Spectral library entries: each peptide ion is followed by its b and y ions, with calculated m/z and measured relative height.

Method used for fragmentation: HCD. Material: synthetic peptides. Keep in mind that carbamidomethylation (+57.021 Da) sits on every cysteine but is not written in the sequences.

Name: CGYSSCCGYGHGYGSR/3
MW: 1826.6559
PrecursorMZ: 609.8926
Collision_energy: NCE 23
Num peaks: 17
175.119 2 y(1)
218.059 31 b(2)
367.172 6 y(7)(2+)
381.123 33 b(3)
448.704 2 y(8)(2+)
468.155 6 b(4)
477.215 6 y(9)(2+)
539.257 8 y(5)
557.230 10 y(10)(2+)
637.245 18 y(11)(2+)
676.316 4 y(6)
680.761 45 y(12)(2+)
724.278 100 y(13)(2+)
733.338 5 y(7)
805.809 46 y(14)(2+)
834.320 19 y(15)(2+)
953.422 3 y(9)

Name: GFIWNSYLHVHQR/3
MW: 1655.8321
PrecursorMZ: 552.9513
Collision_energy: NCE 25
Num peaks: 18
175.119 1 y(1)
205.097 12 b(2)
303.178 1 y(2)
318.181 6 b(3)
338.686 1 y(5)(2+)
395.228 1 y(6)(2+)
440.236 3 y(3)
476.759 2 y(7)(2+)
504.261 1 b(4)
520.275 9 y(8)(2+)
539.305 2 y(4)
577.297 35 y(9)(2+)
670.336 100 y(10)(2+)
676.364 5 y(5)
726.878 37 y(11)(2+)
789.448 2 y(6)
952.511 1 y(7)
1039.543 2 y(8)

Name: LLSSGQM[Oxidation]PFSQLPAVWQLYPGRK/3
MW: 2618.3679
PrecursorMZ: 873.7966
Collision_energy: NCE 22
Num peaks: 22
147.113 3 y(1)
227.175 32 b(2)
314.207 11 b(3)
401.239 3 b(4)
431.251 4 y(7)(2+)
457.288 16 y(4)
524.290 10 y(8)(2+)
586.320 8 b(6)
620.352 12 y(5)
657.870 25 y(11)(2+)
714.411 4 y(12)(2+)
733.355 19 b(7)
861.494 5 y(7)
895.491 7 y(15)(2+)
944.017 100 y(16)(2+)
977.476 8 b(9)
1017.535 42 y(17)(2+)
1081.564 8 y(18)(2+)
1110.075 16 y(19)(2+)
1153.591 17 y(20)(2+)
1197.107 45 y(21)(2+)
1305.651 6 b(12)

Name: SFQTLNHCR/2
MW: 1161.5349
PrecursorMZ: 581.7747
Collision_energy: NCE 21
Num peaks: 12
235.108 18 b(2)
335.150 14 y(2)
363.166 16 b(3)
464.214 15 b(4)
464.725 100 y(7)(2+)
472.209 23 y(3)
538.259 11 y(8)(2+)
586.251 55 y(4)
699.336 32 y(5)
800.383 79 y(6)
828.400 13 b(7)
928.442 37 y(7)

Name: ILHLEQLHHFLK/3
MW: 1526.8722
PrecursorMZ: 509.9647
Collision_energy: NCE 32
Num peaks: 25
147.113 34 y(1)
227.175 20 b(2)
260.197 10 y(2)
272.666 3 y(4)(2+)
341.195 9 y(5)(2+)
364.234 25 b(3)
397.737 3 y(6)(2+)
407.265 11 y(3)
477.318 3 b(4)
492.785 3 b(8)(2+)
526.288 9 y(8)(2+)
544.324 20 y(4)
561.314 19 b(9)(2+)
582.830 45 y(9)(2+)
606.361 2 b(5)
634.849 19 b(10)(2+)
651.359 100 y(10)(2+)
681.383 14 y(5)
691.391 5 b(11)(2+)
707.901 21 y(11)(2+)
734.420 7 b(6)
847.504 4 b(7)
984.562 4 b(8)
1051.568 7 y(8)
1164.652 6 y(9)

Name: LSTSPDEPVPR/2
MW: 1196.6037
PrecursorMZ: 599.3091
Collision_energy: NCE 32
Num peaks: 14
175.119 7 y(1)
201.123 27 b(2)
272.172 14 y(2)
389.203 3 b(4)
405.211 71 y(7)(2+)
448.727 12 y(8)(2+)
468.293 40 y(4)
542.767 4 y(10)(2+)
597.336 31 y(5)
712.362 15 y(6)
809.415 100 y(7)
896.447 34 y(8)
997.495 24 y(9)
1084.527 16 y(10)

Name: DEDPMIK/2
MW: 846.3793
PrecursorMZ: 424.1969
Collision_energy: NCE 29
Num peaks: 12
147.113 25 y(1)
244.649 7 y(4)(2+)
245.077 34 b(2)
260.197 27 y(2)
360.104 7 b(3)
391.237 10 y(3)
457.157 4 b(4)
488.290 100 y(4)
588.197 1 b(5)
603.317 34 y(5)
701.281 1 b(6)
732.360 4 y(6)

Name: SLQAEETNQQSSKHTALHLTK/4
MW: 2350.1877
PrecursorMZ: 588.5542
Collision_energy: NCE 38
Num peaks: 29
147.113 49 y(1)
201.123 100 b(2)
248.160 88 y(2)
329.182 29 b(3)
361.245 52 y(3)
392.240 5 y(7)(2+)
400.219 7 b(4)
460.769 24 y(8)(2+)
498.303 43 y(4)
529.262 5 b(5)
557.264 4 b(15)(3+)
568.333 9 y(10)(2+)
608.318 12 y(16)(3+)
611.388 24 y(5)
611.849 40 y(11)(2+)
651.333 10 y(17)(3+)
675.878 19 y(12)(2+)
682.425 30 y(6)
739.907 12 y(13)(2+)
783.472 36 y(7)
796.929 29 y(14)(2+)
847.453 45 y(15)(2+)
911.974 26 y(16)(2+)
920.531 38 y(8)
976.495 14 y(17)(2+)
1048.626 5 y(9)
1135.658 8 y(10)
1222.690 13 y(11)
1350.749 5 y(12)

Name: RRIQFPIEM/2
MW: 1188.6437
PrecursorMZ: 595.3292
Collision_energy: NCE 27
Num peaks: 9
150.058 45 y(1)
279.101 7 y(2)
351.214 8 b(5)(2+)
399.740 9 b(6)(2+)
456.282 17 b(7)(2+)
489.238 23 y(4)
520.804 100 b(8)(2+)
701.421 12 b(5)
877.449 12 y(7)